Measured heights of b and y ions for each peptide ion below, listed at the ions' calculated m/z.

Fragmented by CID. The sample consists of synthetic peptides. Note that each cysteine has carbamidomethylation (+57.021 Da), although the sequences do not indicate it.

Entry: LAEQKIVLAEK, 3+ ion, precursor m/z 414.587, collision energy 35
m_z=138.581 ab=3 label=y2(2+)
m_z=147.113 ab=127 label=y1
m_z=185.128 ab=1855 label=b2
m_z=230.642 ab=314 label=y4(2+)
m_z=276.155 ab=137 label=y2
m_z=280.176 ab=308 label=y5(2+)
m_z=285.666 ab=178 label=b5(2+)
m_z=314.171 ab=279 label=b3
m_z=336.718 ab=447 label=y6(2+)
m_z=342.208 ab=942 label=b6(2+)
m_z=347.193 ab=1199 label=y3
m_z=391.742 ab=1190 label=b7(2+)
m_z=400.766 ab=217 label=y7(2+)
m_z=442.230 ab=331 label=b4
m_z=448.284 ab=359 label=b8(2+)
m_z=460.277 ab=3300 label=y4
m_z=464.795 ab=1322 label=y8(2+)
m_z=483.803 ab=61 label=b9(2+)
m_z=529.316 ab=9999 label=y9(2+)
m_z=548.324 ab=87 label=b10(2+)
m_z=559.345 ab=2135 label=y5
m_z=564.835 ab=6161 label=y10(2+)
m_z=570.325 ab=793 label=b5
m_z=672.429 ab=348 label=y6
m_z=683.409 ab=868 label=b6
m_z=782.477 ab=398 label=b7
m_z=800.524 ab=80 label=y7
m_z=895.561 ab=34 label=b8
m_z=928.583 ab=6 label=y8
m_z=966.598 ab=13 label=b9

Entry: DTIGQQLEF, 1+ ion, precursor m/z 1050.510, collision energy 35
m_z=295.129 ab=9 label=y2
m_z=330.166 ab=45 label=b3
m_z=387.187 ab=67 label=b4
m_z=408.213 ab=50 label=y3
m_z=515.246 ab=351 label=b5
m_z=536.271 ab=1089 label=y4
m_z=643.305 ab=2212 label=b6
m_z=664.330 ab=290 label=y5
m_z=721.352 ab=2087 label=y6
m_z=756.389 ab=6113 label=b7
m_z=834.436 ab=2020 label=y7
m_z=885.431 ab=9999 label=b8
m_z=935.483 ab=162 label=y8

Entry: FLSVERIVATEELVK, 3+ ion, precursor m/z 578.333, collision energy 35
m_z=246.181 ab=67 label=y2
m_z=261.160 ab=1337 label=b2
m_z=309.179 ab=13 label=y5(2+)
m_z=348.192 ab=183 label=b3
m_z=359.265 ab=165 label=y3
m_z=359.703 ab=165 label=y6(2+)
m_z=366.706 ab=65 label=b6(2+)
m_z=395.221 ab=125 label=y7(2+)
m_z=423.248 ab=465 label=b7(2+)
m_z=444.755 ab=379 label=y8(2+)
m_z=447.260 ab=100 label=b4
m_z=472.782 ab=1158 label=b8(2+)
m_z=488.308 ab=366 label=y4
m_z=501.298 ab=29 label=y9(2+)
m_z=508.300 ab=460 label=b9(2+)
m_z=617.350 ab=247 label=y5
m_z=623.346 ab=100 label=b11(2+)
m_z=643.869 ab=839 label=y11(2+)
m_z=687.867 ab=114 label=b12(2+)
m_z=693.404 ab=552 label=y12(2+)
m_z=718.398 ab=805 label=y6
m_z=732.404 ab=157 label=b6
m_z=736.920 ab=9999 label=y13(2+)
m_z=744.409 ab=378 label=b13(2+)
m_z=789.435 ab=1894 label=y7
m_z=793.462 ab=814 label=y14(2+)
m_z=793.943 ab=814 label=b14(2+)
m_z=845.488 ab=546 label=b7
m_z=888.504 ab=317 label=y8
m_z=944.556 ab=100 label=b8
m_z=1001.588 ab=20 label=y9
m_z=1015.594 ab=41 label=b9
m_z=1116.641 ab=9 label=b10

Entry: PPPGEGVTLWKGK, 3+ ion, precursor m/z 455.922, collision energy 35
m_z=147.113 ab=146 label=y1
m_z=195.113 ab=618 label=b2
m_z=204.134 ab=513 label=y2
m_z=259.658 ab=381 label=y4(2+)
m_z=292.166 ab=29 label=b3
m_z=316.200 ab=1728 label=y5(2+)
m_z=332.229 ab=946 label=y3
m_z=349.187 ab=408 label=b4
m_z=366.724 ab=6069 label=y6(2+)
m_z=416.258 ab=1151 label=y7(2+)
m_z=444.769 ab=2106 label=y8(2+)
m_z=478.230 ab=1189 label=b5
m_z=509.290 ab=128 label=y9(2+)
m_z=518.309 ab=8471 label=y4
m_z=535.251 ab=3618 label=b6
m_z=581.816 ab=229 label=b11(2+)
m_z=586.327 ab=9999 label=y11(2+)
m_z=610.327 ab=557 label=b12(2+)
m_z=631.393 ab=3579 label=y5
m_z=634.320 ab=9066 label=b7
m_z=634.854 ab=9066 label=y12(2+)
m_z=732.440 ab=3974 label=y6
m_z=735.367 ab=2132 label=b8
m_z=831.509 ab=50 label=y7
m_z=848.451 ab=511 label=b9
m_z=888.530 ab=98 label=y8
m_z=1017.573 ab=30 label=y9
m_z=1034.531 ab=129 label=b10
m_z=1074.594 ab=17 label=y10

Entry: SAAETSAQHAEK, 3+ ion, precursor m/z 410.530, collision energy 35
m_z=147.113 ab=95 label=y1
m_z=159.076 ab=1388 label=b2
m_z=174.100 ab=8 label=y3(2+)
m_z=230.114 ab=226 label=b3
m_z=276.155 ab=70 label=y2
m_z=306.659 ab=47 label=y5(2+)
m_z=342.177 ab=110 label=y6(2+)
m_z=347.193 ab=105 label=y3
m_z=359.156 ab=253 label=b4
m_z=385.693 ab=325 label=y7(2+)
m_z=436.217 ab=1249 label=y8(2+)
m_z=442.199 ab=77 label=b9(2+)
m_z=460.204 ab=102 label=b5
m_z=477.717 ab=75 label=b10(2+)
m_z=484.251 ab=206 label=y4
m_z=500.738 ab=1159 label=y9(2+)
m_z=536.257 ab=9999 label=y10(2+)
m_z=542.239 ab=141 label=b11(2+)
m_z=547.236 ab=71 label=b6
m_z=571.775 ab=577 label=y11(2+)
m_z=612.310 ab=37 label=y5
m_z=618.273 ab=16 label=b7
m_z=683.347 ab=50 label=y6
m_z=746.332 ab=11 label=b8
m_z=770.379 ab=41 label=y7
m_z=871.427 ab=44 label=y8

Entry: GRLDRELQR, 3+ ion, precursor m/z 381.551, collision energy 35
m_z=152.092 ab=119 label=y2(2+)
m_z=175.119 ab=1589 label=y1
m_z=208.634 ab=187 label=y3(2+)
m_z=214.130 ab=539 label=b2
m_z=221.624 ab=25 label=b4(2+)
m_z=273.156 ab=24 label=y4(2+)
m_z=299.675 ab=1997 label=b5(2+)
m_z=303.178 ab=1242 label=y2
m_z=327.214 ab=264 label=b3
m_z=351.206 ab=9999 label=y5(2+)
m_z=364.196 ab=1339 label=b6(2+)
m_z=408.720 ab=981 label=y6(2+)
m_z=416.262 ab=1618 label=y3
m_z=420.738 ab=1616 label=b7(2+)
m_z=442.241 ab=4287 label=b4
m_z=465.262 ab=3115 label=y7(2+)
m_z=484.767 ab=2734 label=b8(2+)
m_z=545.304 ab=1229 label=y4
m_z=598.342 ab=17 label=b5
m_z=727.385 ab=13 label=b6
m_z=816.432 ab=5 label=y6
m_z=840.469 ab=13 label=b7

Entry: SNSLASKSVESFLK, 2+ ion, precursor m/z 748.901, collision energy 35
m_z=202.082 ab=6 label=b2
m_z=260.197 ab=823 label=y2
m_z=289.114 ab=1067 label=b3
m_z=388.201 ab=54 label=b8(2+)
m_z=402.198 ab=475 label=b4
m_z=405.224 ab=7 label=y7(2+)
m_z=407.265 ab=651 label=y3
m_z=469.271 ab=121 label=y8(2+)
m_z=473.235 ab=943 label=b5
m_z=494.297 ab=4521 label=y4
m_z=502.256 ab=73 label=b10(2+)
m_z=512.787 ab=328 label=y9(2+)
m_z=545.772 ab=170 label=b11(2+)
m_z=548.306 ab=867 label=y10(2+)
m_z=560.267 ab=552 label=b6
m_z=604.848 ab=2306 label=y11(2+)
m_z=619.307 ab=177 label=b12(2+)
m_z=623.340 ab=1874 label=y5
m_z=648.364 ab=5458 label=y12(2+)
m_z=675.849 ab=344 label=b13(2+)
m_z=688.362 ab=956 label=b7
m_z=705.385 ab=804 label=y13(2+)
m_z=722.408 ab=2932 label=y6
m_z=775.394 ab=785 label=b8
m_z=809.440 ab=9999 label=y7
m_z=874.463 ab=692 label=b9
m_z=937.535 ab=3606 label=y8
m_z=1003.505 ab=2966 label=b10
m_z=1024.567 ab=9818 label=y9
m_z=1090.537 ab=1001 label=b11
m_z=1095.604 ab=9594 label=y10
m_z=1208.688 ab=1165 label=y11
m_z=1237.606 ab=1865 label=b12
m_z=1295.721 ab=926 label=y12
m_z=1350.690 ab=2195 label=b13

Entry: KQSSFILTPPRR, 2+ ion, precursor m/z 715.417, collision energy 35
m_z=257.161 ab=629 label=b2
m_z=331.220 ab=525 label=y2
m_z=344.193 ab=453 label=b3
m_z=346.192 ab=268 label=b6(2+)
m_z=370.232 ab=520 label=y6(2+)
m_z=428.273 ab=963 label=y3
m_z=431.225 ab=372 label=b4
m_z=453.258 ab=618 label=b8(2+)
m_z=500.309 ab=1456 label=y8(2+)
m_z=525.326 ab=8471 label=y4
m_z=550.311 ab=1141 label=b10(2+)
m_z=578.293 ab=2383 label=b5
m_z=587.341 ab=3423 label=y10(2+)
m_z=626.373 ab=4716 label=y5
m_z=628.362 ab=3125 label=b11(2+)
m_z=651.370 ab=7851 label=y11(2+)
m_z=691.377 ab=5331 label=b6
m_z=739.457 ab=2790 label=y6
m_z=804.461 ab=2546 label=b7
m_z=852.541 ab=2168 label=y7
m_z=905.509 ab=5810 label=b8
m_z=999.610 ab=1556 label=y8
m_z=1002.562 ab=537 label=b9
m_z=1086.642 ab=426 label=y9
m_z=1099.615 ab=685 label=b10
m_z=1173.674 ab=2220 label=y10
m_z=1255.716 ab=9999 label=b11
m_z=1301.732 ab=784 label=y11

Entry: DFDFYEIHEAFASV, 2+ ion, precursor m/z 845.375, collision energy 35
m_z=263.103 ab=286 label=b2
m_z=276.155 ab=420 label=y3
m_z=378.130 ab=338 label=b3
m_z=423.224 ab=702 label=y4
m_z=494.261 ab=169 label=y5
m_z=525.198 ab=251 label=b4
m_z=623.304 ab=134 label=y6
m_z=634.267 ab=249 label=b10(2+)
m_z=688.261 ab=710 label=b5
m_z=707.801 ab=2342 label=b11(2+)
m_z=714.328 ab=481 label=y12(2+)
m_z=743.320 ab=6977 label=b12(2+)
m_z=760.362 ab=1318 label=y7
m_z=786.836 ab=9999 label=b13(2+)
m_z=787.862 ab=917 label=y13(2+)
m_z=817.304 ab=1276 label=b6
m_z=873.446 ab=381 label=y8
m_z=930.388 ab=963 label=b7
m_z=1002.489 ab=779 label=y9
m_z=1067.447 ab=323 label=b8
m_z=1165.552 ab=754 label=y10
m_z=1196.490 ab=193 label=b9
m_z=1267.527 ab=2641 label=b10
m_z=1312.621 ab=192 label=y11
m_z=1414.595 ab=2778 label=b11
m_z=1427.648 ab=49 label=y12
m_z=1485.632 ab=2783 label=b12

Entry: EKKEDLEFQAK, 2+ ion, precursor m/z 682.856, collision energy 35
m_z=218.150 ab=751 label=y2
m_z=258.145 ab=2019 label=b2
m_z=315.658 ab=226 label=b5(2+)
m_z=346.208 ab=268 label=y3
m_z=368.205 ab=1225 label=y6(2+)
m_z=386.240 ab=595 label=b3
m_z=490.240 ab=70 label=y8(2+)
m_z=493.277 ab=5112 label=y4
m_z=510.256 ab=148 label=b8(2+)
m_z=515.282 ab=1183 label=b4
m_z=554.288 ab=5917 label=y9(2+)
m_z=574.285 ab=862 label=b9(2+)
m_z=609.804 ab=1363 label=b10(2+)
m_z=618.335 ab=9999 label=y10(2+)
m_z=622.320 ab=3364 label=y5
m_z=630.309 ab=2712 label=b5
m_z=735.404 ab=6113 label=y6
m_z=743.393 ab=637 label=b6
m_z=850.430 ab=5790 label=y7
m_z=872.436 ab=2281 label=b7
m_z=979.473 ab=7738 label=y8
m_z=1019.504 ab=693 label=b8
m_z=1107.568 ab=9579 label=y9
m_z=1147.563 ab=1055 label=b9
m_z=1218.600 ab=2939 label=b10
m_z=1235.663 ab=379 label=y10

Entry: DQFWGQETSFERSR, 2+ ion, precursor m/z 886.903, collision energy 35
m_z=244.093 ab=2 label=b2
m_z=262.151 ab=64 label=y2
m_z=391.161 ab=238 label=b3
m_z=418.252 ab=356 label=y3
m_z=441.725 ab=42 label=y7(2+)
m_z=506.246 ab=19 label=y8(2+)
m_z=547.295 ab=39 label=y4
m_z=570.276 ab=83 label=y9(2+)
m_z=577.241 ab=89 label=b4
m_z=598.786 ab=187 label=y10(2+)
m_z=634.262 ab=118 label=b5
m_z=691.826 ab=311 label=y11(2+)
m_z=694.363 ab=56 label=y5
m_z=762.321 ab=64 label=b6
m_z=765.360 ab=590 label=y12(2+)
m_z=781.395 ab=127 label=y6
m_z=799.847 ab=98 label=b13(2+)
m_z=829.390 ab=9999 label=y13(2+)
m_z=882.443 ab=5 label=y7
m_z=891.363 ab=21 label=b7
m_z=992.411 ab=32 label=b8
m_z=1011.485 ab=65 label=y8
m_z=1079.443 ab=49 label=b9
m_z=1139.544 ab=34 label=y9
m_z=1196.565 ab=101 label=y10
m_z=1226.511 ab=22 label=b10
m_z=1355.554 ab=38 label=b11
m_z=1382.645 ab=38 label=y11
m_z=1511.655 ab=92 label=b12
m_z=1529.713 ab=14 label=y12
m_z=1598.687 ab=87 label=b13

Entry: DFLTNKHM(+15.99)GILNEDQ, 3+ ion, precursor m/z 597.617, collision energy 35
m_z=262.103 ab=315 label=y2
m_z=263.103 ab=550 label=b2
m_z=360.190 ab=14 label=b6(2+)
m_z=376.187 ab=198 label=b3
m_z=391.146 ab=73 label=y3
m_z=428.719 ab=38 label=b7(2+)
m_z=477.234 ab=76 label=b4
m_z=502.237 ab=33 label=b8(2+)
m_z=505.189 ab=311 label=y4
m_z=530.748 ab=247 label=b9(2+)
m_z=536.740 ab=124 label=y9(2+)
m_z=587.290 ab=486 label=b10(2+)
m_z=591.277 ab=58 label=b5
m_z=618.273 ab=173 label=y5
m_z=643.832 ab=881 label=b11(2+)
m_z=657.809 ab=140 label=y11(2+)
m_z=700.853 ab=754 label=b12(2+)
m_z=708.333 ab=843 label=y12(2+)
m_z=719.372 ab=209 label=b6
m_z=731.357 ab=98 label=y6
m_z=764.875 ab=3877 label=y13(2+)
m_z=765.375 ab=3877 label=b13(2+)
m_z=788.378 ab=215 label=y7
m_z=822.888 ab=9999 label=b14(2+)
m_z=838.409 ab=73 label=y14(2+)
m_z=856.431 ab=9 label=b7
m_z=935.414 ab=17 label=y8
m_z=1003.467 ab=10 label=b8
m_z=1060.488 ab=5 label=b9
m_z=1072.473 ab=4 label=y9
m_z=1173.572 ab=4 label=b10

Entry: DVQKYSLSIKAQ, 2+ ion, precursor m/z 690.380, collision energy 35
m_z=215.103 ab=659 label=b2
m_z=218.114 ab=234 label=y2
m_z=330.208 ab=257 label=y6(2+)
m_z=343.161 ab=1418 label=b3
m_z=346.208 ab=2091 label=y3
m_z=361.179 ab=47 label=b6(2+)
m_z=455.256 ab=67 label=y8(2+)
m_z=459.293 ab=762 label=y4
m_z=461.237 ab=187 label=b8(2+)
m_z=471.256 ab=744 label=b4
m_z=517.779 ab=162 label=b9(2+)
m_z=519.303 ab=626 label=y9(2+)
m_z=546.325 ab=2145 label=y5
m_z=581.827 ab=257 label=b10(2+)
m_z=583.332 ab=810 label=y10(2+)
m_z=617.346 ab=9999 label=b11(2+)
m_z=632.867 ab=6005 label=y11(2+)
m_z=634.320 ab=3235 label=b5
m_z=659.409 ab=2209 label=y6
m_z=721.352 ab=978 label=b6
m_z=746.441 ab=2486 label=y7
m_z=834.436 ab=1877 label=b7
m_z=909.504 ab=3862 label=y8
m_z=921.468 ab=1183 label=b8
m_z=1034.552 ab=3999 label=b9
m_z=1037.599 ab=1716 label=y9
m_z=1162.647 ab=1181 label=b10
m_z=1165.658 ab=352 label=y10
m_z=1233.684 ab=404 label=b11

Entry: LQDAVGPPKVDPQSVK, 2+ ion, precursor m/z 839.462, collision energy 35
m_z=242.150 ab=35 label=b2
m_z=246.181 ab=15 label=y2
m_z=333.213 ab=295 label=y3
m_z=357.177 ab=299 label=b3
m_z=428.214 ab=312 label=b4
m_z=450.761 ab=41 label=y8(2+)
m_z=461.272 ab=60 label=y4
m_z=499.287 ab=119 label=y9(2+)
m_z=527.282 ab=257 label=b5
m_z=547.814 ab=177 label=y10(2+)
m_z=558.325 ab=7787 label=y5
m_z=560.803 ab=95 label=b11(2+)
m_z=576.325 ab=455 label=y11(2+)
m_z=584.304 ab=161 label=b6
m_z=609.330 ab=46 label=b12(2+)
m_z=625.859 ab=349 label=y12(2+)
m_z=661.377 ab=1483 label=y13(2+)
m_z=673.352 ab=368 label=y6
m_z=673.359 ab=368 label=b13(2+)
m_z=681.357 ab=94 label=b7
m_z=716.875 ab=266 label=b14(2+)
m_z=718.891 ab=824 label=y14(2+)
m_z=766.409 ab=446 label=b15(2+)
m_z=772.420 ab=276 label=y7
m_z=782.920 ab=142 label=y15(2+)
m_z=900.515 ab=82 label=y8
m_z=906.504 ab=150 label=b9
m_z=997.568 ab=304 label=y9
m_z=1005.573 ab=742 label=b10
m_z=1094.620 ab=2226 label=y10
m_z=1120.600 ab=9999 label=b11
m_z=1151.642 ab=3484 label=y11
m_z=1250.710 ab=355 label=y12
m_z=1321.747 ab=73 label=y13
m_z=1345.711 ab=190 label=b13
m_z=1432.743 ab=126 label=b14
m_z=1436.774 ab=200 label=y14
m_z=1531.812 ab=232 label=b15